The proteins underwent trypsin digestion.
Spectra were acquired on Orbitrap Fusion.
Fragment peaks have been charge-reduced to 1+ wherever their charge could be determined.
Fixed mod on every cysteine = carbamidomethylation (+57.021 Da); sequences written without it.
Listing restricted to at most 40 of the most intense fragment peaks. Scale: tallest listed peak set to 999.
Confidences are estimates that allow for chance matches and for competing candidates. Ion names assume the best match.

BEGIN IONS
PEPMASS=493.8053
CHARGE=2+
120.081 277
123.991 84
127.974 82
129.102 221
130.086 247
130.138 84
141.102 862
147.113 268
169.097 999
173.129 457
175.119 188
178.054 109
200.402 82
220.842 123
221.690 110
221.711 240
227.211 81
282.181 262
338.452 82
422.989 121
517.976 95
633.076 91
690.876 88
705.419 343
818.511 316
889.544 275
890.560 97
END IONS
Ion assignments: y1 at 147.113 | y7 at 818.511 | y8 at 889.544 | b2 at 169.097 | b3 at 282.181 | y1-18 at 129.102 | y1-17 at 130.086 | a2 at 141.102 | immonium F at 120.081
Proposed sequence: PALLQAFVK
Confidence: secure, 99%
Competing matches: nothing close
Chemical formula: C48H79N11O11
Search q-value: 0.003
Measured neutral mass: 985.596 Da
Order taken from the database: L4-V8